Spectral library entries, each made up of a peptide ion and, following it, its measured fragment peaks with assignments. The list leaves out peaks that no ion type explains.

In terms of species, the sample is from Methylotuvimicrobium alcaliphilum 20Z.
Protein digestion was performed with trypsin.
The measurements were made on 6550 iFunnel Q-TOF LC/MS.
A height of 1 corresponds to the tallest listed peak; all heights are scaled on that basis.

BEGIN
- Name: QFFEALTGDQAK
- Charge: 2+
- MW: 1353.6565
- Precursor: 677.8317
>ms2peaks
86.097: 0.21 "L/I immonium";
101.073: 0.22 "a1";
102.055: 0.11 "E immonium";
120.081: 0.32 "F immonium";
129.102: 0.14 "y1-18";
147.111: 0.22 "y1";
248.138: 0.51 "a2";
276.132: 0.22 "b2";
348.152: 0.09 "FEA internal";
406.175: 0.27 "b3-17";
423.204: 0.15 "b3";
461.239: 0.09 "y4";
518.255: 0.35 "y5";
535.218: 0.22 "b4-17";
552.240: 0.11 "b4";
606.249: 0.22 "b5-17";
619.305: 0.52 "y6";
668.832: 1.00 "parent-18^2+";
732.389: 0.24 "y7";
803.422: 0.21 "y8";
932.469: 0.15 "y9";
1079.531: 0.28 "y10"
END
Conf.: 99%